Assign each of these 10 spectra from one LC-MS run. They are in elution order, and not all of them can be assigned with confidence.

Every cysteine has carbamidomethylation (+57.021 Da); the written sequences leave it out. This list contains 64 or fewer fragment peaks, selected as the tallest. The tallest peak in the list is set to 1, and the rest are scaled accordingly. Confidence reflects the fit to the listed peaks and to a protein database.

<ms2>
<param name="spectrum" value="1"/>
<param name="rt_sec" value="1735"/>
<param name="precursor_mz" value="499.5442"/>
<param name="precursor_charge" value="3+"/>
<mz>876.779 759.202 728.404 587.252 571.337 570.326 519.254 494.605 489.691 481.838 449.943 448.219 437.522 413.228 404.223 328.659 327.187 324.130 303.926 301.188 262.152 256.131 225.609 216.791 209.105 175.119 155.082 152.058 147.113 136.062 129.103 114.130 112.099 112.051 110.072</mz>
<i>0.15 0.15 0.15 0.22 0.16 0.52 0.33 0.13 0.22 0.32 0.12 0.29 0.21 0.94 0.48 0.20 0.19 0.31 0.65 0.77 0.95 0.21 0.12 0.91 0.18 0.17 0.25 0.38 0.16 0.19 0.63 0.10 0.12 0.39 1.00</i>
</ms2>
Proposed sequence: DAHWSEDHAADSR
Estimated probability: 0.99
Assignments:
m/z 175.119: y1
m/z 262.152: y2
m/z 448.219: y4
m/z 519.254: y5
m/z 328.659: y6++
m/z 587.252: y10++
m/z 437.522: y11+++
m/z 324.130: b3
m/z 489.691: b8++
m/z 110.072: imm H

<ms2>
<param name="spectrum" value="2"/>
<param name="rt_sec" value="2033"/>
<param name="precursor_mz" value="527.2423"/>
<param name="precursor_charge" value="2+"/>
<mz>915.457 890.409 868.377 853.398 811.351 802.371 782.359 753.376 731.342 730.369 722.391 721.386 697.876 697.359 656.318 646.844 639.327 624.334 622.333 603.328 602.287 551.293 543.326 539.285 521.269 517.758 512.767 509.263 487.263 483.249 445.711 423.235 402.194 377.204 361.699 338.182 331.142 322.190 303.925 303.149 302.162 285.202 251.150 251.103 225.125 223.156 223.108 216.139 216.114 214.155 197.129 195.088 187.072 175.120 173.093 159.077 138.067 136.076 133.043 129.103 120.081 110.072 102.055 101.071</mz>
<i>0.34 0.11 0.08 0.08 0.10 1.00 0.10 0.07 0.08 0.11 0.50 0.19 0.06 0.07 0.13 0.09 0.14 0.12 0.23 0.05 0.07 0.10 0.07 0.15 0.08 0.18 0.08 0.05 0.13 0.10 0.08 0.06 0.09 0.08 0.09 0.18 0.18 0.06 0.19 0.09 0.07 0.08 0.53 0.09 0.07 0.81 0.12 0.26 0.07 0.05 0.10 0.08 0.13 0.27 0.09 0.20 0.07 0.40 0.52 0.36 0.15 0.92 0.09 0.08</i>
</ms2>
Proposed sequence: EAACAQTFR
Estimated probability: 0.90
Assignments:
m/z 175.120: y1
m/z 322.190: y2
m/z 423.235: y3
m/z 551.293: y4
m/z 622.333: y5
m/z 782.359: y6
m/z 853.398: y7
m/z 102.055: a1
m/z 173.093: a2
m/z 101.071: imm Q
m/z 120.081: imm F
m/z 133.043: imm C(cam)

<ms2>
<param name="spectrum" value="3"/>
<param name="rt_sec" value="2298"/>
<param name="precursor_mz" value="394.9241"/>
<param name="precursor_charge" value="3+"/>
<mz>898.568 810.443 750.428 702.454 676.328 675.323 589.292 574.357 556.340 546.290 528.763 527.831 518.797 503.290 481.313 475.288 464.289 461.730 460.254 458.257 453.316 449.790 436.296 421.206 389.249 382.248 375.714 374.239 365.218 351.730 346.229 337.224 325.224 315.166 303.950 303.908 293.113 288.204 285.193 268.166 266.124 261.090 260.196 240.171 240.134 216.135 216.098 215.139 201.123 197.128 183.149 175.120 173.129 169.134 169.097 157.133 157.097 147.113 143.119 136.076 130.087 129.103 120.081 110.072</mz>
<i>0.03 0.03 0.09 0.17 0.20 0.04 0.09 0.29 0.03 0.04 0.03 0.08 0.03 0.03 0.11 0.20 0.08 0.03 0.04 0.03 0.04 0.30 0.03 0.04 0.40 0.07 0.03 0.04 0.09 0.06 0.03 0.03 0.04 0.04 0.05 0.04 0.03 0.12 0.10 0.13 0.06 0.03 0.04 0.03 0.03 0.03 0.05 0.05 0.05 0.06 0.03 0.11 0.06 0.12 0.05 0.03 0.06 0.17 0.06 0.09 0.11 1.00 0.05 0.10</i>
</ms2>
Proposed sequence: KGVPVKVTNIK
Estimated probability: 0.99
Assignments:
m/z 147.113: y1
m/z 260.196: y2
m/z 374.239: y3
m/z 475.288: y4
m/z 574.357: y5
m/z 702.454: y6
m/z 351.730: y6++
m/z 898.568: y8
m/z 449.790: y8++
m/z 527.831: y10++
m/z 285.193: b3
m/z 382.248: b4
m/z 481.313: b5
m/z 129.103: y1-H2O
m/z 130.087: y1-NH3
m/z 458.257: y4-NH3
m/z 556.340: y5-H2O
m/z 169.097: b2-NH3
m/z 268.166: b3-NH3
m/z 365.218: b4-NH3
m/z 464.289: b5-NH3
m/z 346.229: b7-NH3++
m/z 453.316: a5
m/z 389.249: prec-NH3+++
m/z 157.097: int GV
m/z 169.134: int VP-CO
m/z 173.129: int VT-CO
m/z 197.128: int VP
m/z 201.123: int VT
m/z 216.098: int TN
m/z 315.166: int VTN
m/z 325.224: int PVK

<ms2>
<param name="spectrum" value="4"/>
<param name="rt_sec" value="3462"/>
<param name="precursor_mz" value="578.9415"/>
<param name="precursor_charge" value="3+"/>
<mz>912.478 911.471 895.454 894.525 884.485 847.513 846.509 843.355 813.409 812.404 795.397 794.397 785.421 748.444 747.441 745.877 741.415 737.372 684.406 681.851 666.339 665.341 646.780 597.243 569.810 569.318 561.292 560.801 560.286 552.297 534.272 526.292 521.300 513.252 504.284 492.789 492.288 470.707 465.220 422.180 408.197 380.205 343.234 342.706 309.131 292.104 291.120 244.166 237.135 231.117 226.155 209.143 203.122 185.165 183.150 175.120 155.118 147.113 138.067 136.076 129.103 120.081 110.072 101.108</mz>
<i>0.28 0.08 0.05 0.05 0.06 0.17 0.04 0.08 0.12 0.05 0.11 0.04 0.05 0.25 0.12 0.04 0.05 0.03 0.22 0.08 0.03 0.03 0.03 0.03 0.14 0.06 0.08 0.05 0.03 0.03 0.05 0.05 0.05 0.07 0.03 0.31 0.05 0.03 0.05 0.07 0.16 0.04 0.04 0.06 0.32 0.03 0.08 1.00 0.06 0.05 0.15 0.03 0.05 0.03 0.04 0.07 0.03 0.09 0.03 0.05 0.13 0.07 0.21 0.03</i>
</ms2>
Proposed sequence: VMVIVTDGESHDNYR
Estimated probability: 0.90
Assignments:
m/z 175.120: y1
m/z 597.243: y10++
m/z 646.780: y11++
m/z 231.117: b2
m/z 203.122: a2
m/z 110.072: imm H
m/z 136.076: imm Y

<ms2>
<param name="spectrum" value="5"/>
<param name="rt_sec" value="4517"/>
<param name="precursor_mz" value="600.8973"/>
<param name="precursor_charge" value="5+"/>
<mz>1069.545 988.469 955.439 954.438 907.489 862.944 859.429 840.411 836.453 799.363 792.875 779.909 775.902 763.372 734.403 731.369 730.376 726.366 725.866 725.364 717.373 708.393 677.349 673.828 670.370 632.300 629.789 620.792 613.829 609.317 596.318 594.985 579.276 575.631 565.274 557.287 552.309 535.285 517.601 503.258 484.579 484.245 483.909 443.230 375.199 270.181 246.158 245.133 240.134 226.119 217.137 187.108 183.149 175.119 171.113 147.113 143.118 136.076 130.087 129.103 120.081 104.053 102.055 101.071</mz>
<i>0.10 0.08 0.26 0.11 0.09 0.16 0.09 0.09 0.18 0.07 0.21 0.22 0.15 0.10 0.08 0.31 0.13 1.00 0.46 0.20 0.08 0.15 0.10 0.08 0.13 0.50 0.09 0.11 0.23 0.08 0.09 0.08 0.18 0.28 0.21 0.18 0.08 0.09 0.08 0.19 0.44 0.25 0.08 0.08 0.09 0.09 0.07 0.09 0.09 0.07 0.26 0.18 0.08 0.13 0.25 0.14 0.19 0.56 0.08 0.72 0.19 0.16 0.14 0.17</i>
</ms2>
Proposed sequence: KYESAYGTQFTPCQLLLDHANNSSKK
Estimated probability: 0.90
Assignments:
m/z 147.113: y1
m/z 443.230: y8++
m/z 557.287: y10++
m/z 613.829: y11++
m/z 670.370: y12++
m/z 734.403: y13++
m/z 862.944: y15++
m/z 575.631: y15+++
m/z 609.317: y16+++
m/z 579.276: b5
m/z 799.363: b7
m/z 129.103: y1-H2O
m/z 130.087: y1-NH3
m/z 731.369: y7-NH3
m/z 629.789: b11-H2O++
m/z 101.071: imm Q
m/z 102.055: imm E
m/z 120.081: imm F
m/z 136.076: imm Y

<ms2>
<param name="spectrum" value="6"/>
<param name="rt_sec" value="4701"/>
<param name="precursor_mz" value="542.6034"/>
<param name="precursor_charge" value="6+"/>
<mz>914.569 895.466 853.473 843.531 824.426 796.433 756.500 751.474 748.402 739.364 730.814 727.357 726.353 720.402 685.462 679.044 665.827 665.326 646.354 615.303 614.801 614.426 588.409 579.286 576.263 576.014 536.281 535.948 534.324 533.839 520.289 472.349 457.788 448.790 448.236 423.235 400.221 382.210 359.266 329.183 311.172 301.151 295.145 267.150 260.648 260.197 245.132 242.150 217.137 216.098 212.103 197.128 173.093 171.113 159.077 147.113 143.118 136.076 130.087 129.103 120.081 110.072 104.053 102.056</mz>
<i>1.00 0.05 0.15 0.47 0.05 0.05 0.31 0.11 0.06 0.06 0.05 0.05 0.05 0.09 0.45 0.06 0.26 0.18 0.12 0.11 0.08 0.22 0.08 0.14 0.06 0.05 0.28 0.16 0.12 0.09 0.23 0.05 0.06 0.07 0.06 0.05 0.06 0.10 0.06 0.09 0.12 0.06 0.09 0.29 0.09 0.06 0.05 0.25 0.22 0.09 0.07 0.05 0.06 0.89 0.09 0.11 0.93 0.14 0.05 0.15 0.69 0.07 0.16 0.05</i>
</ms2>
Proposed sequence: SCRPNDEACVRDPVHTVSHTVISLPTFR
Estimated probability: 0.60
Assignments:
m/z 423.235: y3
m/z 520.289: y4
m/z 260.648: y4++
m/z 720.402: y6
m/z 102.056: imm E
m/z 110.072: imm H
m/z 120.081: imm F
Further peaks fit a co-eluting peptide: AVASAAAALVLK/2 at m/z 542.84, with y1 147.113, b2 171.113, b3 242.150, y2 260.197, b4 329.183, y3 359.266, b5 400.221, y4 472.349, y6 614.426, y7 685.462, y8 756.500, y9 843.531, y10 914.569

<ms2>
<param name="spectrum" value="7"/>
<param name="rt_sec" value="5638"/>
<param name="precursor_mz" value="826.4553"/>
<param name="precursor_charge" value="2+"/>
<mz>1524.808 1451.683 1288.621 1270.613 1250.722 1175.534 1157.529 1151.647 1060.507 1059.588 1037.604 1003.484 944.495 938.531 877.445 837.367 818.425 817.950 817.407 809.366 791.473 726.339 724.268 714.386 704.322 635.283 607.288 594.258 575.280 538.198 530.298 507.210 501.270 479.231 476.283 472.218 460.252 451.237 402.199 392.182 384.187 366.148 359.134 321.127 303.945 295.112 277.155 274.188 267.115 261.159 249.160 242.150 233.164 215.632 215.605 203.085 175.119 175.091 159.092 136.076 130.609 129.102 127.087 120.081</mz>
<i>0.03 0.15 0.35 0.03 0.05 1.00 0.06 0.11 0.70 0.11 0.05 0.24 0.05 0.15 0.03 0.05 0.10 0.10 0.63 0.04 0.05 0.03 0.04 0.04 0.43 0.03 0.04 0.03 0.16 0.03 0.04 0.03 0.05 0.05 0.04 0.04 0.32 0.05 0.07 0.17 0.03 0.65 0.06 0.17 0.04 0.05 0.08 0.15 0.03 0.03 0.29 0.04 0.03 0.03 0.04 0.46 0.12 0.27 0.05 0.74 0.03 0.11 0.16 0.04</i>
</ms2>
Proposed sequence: KGTDVNVFTTILTSR
Estimated probability: 0.90
Assignments:
m/z 175.119: y1
m/z 476.283: y4
m/z 791.473: y7
m/z 938.531: y8
m/z 1037.604: y9
m/z 1151.647: y10
m/z 1250.722: y11
m/z 402.199: b4
m/z 501.270: b5
m/z 714.386: b7
m/z 384.187: b4-H2O
m/z 944.495: b9-H2O
m/z 817.950: prec-NH3++
m/z 120.081: imm F
Further peaks fit a co-eluting peptide: AMYIDGWIEDGEVR/2 at m/z 827.38, with b2 203.085, y2 274.188, b3 366.148, y4 460.252, b4 479.231, y5 575.280, b5 594.258, y6 704.322, y7 817.407, b7 837.367, y8 1003.484, y9 1060.507, y10 1175.534, y11 1288.621, y12 1451.683

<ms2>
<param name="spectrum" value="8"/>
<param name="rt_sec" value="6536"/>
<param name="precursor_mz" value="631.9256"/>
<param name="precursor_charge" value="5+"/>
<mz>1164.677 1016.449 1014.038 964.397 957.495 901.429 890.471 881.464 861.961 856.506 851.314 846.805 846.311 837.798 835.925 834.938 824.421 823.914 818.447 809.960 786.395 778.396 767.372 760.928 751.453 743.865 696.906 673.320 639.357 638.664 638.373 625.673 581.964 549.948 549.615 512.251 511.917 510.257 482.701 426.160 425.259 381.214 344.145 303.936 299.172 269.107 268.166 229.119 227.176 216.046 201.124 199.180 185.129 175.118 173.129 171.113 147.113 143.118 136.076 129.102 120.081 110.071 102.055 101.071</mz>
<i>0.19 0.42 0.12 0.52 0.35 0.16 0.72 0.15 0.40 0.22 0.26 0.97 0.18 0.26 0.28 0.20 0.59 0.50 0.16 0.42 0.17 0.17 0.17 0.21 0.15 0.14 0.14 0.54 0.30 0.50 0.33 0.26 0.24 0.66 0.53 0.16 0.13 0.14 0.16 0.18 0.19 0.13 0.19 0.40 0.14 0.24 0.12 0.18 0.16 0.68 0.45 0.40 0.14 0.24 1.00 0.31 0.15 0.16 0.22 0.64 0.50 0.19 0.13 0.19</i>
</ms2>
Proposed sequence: MHAAYIRPGGVHQDLPLGLLDDIYEFSK
Estimated probability: 0.90
Assignments:
m/z 147.113: y1
m/z 381.214: y3
m/z 510.257: y4
m/z 673.320: y5
m/z 901.429: y7
m/z 1016.449: y8
m/z 269.107: b2
m/z 767.372: b14++
m/z 511.917: b14+++
m/z 823.914: b15++
m/z 549.615: b15+++
m/z 581.964: b16+++
m/z 957.495: b18++
m/z 638.664: b18+++
m/z 1014.038: b19++
m/z 129.102: y1-H2O
m/z 268.166: int PLG
m/z 344.145: int LDD
m/z 101.071: imm Q
m/z 102.055: imm E
m/z 110.071: imm H
m/z 120.081: imm F
m/z 136.076: imm Y
m/z 512.251: b14+++ isotope
m/z 549.948: b15+++ isotope
m/z 824.421: b15++ isotope

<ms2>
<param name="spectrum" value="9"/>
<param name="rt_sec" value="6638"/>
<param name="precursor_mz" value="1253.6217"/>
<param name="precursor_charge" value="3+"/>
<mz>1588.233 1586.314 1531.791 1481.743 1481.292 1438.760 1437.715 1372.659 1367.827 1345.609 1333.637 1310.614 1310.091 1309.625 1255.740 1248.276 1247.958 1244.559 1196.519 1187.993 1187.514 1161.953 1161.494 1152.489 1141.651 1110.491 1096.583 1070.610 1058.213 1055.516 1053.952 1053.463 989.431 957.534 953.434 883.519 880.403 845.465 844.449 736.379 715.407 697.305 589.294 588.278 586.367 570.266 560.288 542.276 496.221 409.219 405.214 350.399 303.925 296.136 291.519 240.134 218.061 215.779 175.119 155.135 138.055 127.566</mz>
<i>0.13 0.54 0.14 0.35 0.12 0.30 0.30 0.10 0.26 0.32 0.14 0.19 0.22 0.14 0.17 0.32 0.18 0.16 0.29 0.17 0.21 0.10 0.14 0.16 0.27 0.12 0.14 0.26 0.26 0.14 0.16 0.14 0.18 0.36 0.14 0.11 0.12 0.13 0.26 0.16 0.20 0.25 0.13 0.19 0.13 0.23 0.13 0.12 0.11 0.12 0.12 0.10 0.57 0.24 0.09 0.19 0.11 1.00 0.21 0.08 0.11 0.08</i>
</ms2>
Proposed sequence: SAHLCQPEGIHICDGTEAENTAILALLEEQGLIR
Estimated probability: 0.90
Assignments:
m/z 175.119: y1
m/z 586.367: y5
m/z 715.407: y6
m/z 844.449: y7
m/z 957.534: y8
m/z 1070.610: y9
m/z 1141.651: y10
m/z 1367.827: y12
m/z 1531.791: y28++
m/z 296.136: b3
m/z 409.219: b4
m/z 697.305: b6
m/z 1053.463: b19++
m/z 1110.491: b20++
m/z 1196.519: b22++
m/z 1309.625: b24++
m/z 1152.489: b21-NH3++
m/z 1187.514: b22-H2O++
m/z 1187.993: b22-NH3++
m/z 1244.559: b23-NH3++
m/z 1247.958: prec-NH3+++

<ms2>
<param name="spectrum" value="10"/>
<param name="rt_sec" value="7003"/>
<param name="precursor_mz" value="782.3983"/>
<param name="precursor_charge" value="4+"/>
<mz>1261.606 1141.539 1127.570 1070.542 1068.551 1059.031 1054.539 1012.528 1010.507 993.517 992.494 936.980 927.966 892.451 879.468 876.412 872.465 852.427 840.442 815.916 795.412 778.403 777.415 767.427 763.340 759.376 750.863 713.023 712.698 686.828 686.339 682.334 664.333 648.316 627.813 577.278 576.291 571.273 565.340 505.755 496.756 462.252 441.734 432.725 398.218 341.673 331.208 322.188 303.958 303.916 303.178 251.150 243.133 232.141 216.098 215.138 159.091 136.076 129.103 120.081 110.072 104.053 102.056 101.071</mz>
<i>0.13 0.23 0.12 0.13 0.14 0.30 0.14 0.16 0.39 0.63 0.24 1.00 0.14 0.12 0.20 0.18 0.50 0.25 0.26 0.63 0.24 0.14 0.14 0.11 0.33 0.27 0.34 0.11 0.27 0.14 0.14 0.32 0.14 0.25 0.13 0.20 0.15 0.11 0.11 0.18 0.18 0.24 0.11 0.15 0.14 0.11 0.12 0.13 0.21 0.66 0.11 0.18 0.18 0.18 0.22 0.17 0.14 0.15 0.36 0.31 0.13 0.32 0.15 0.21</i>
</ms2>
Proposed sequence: LHAVCTLSQMLEILQQQEKIDADMVGR
Estimated probability: 0.99
Assignments:
m/z 232.141: y2
m/z 331.208: y3
m/z 462.252: y4
m/z 577.278: y5
m/z 648.316: y6
m/z 763.340: y7
m/z 876.412: y8
m/z 1261.606: y11
m/z 759.376: y13++
m/z 815.916: y14++
m/z 872.465: y15++
m/z 936.980: y16++
m/z 993.517: y17++
m/z 1059.031: y18++
m/z 251.150: b2
m/z 322.188: b3
m/z 682.334: b6
m/z 341.673: b6++
m/z 795.412: b7
m/z 398.218: b7++
m/z 441.734: b8++
m/z 1010.507: b9
m/z 505.755: b9++
m/z 1141.539: b10
m/z 571.273: b10++
m/z 627.813: b11++
m/z 686.339: y12-H2O++
m/z 686.828: y12-NH3++
m/z 750.863: y13-NH3++
m/z 927.966: y16-H2O++
m/z 664.333: b6-H2O
m/z 777.415: b7-H2O
m/z 432.725: b8-H2O++
m/z 992.494: b9-H2O
m/z 496.756: b9-H2O++
m/z 767.427: a7
m/z 215.138: int TL
m/z 216.098: int SQ
m/z 243.133: int LE
m/z 101.071: imm Q
m/z 102.056: imm E
m/z 104.053: imm M
m/z 110.072: imm H

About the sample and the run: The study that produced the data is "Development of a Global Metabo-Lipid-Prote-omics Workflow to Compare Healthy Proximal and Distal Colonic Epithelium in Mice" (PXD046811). Derived from Mus musculus. Sample details: genotype: wild type; health: healthy. Proteolytic enzyme: trypsin. Spectra were recorded on Q Exactive HF-X using HCD fragmentation.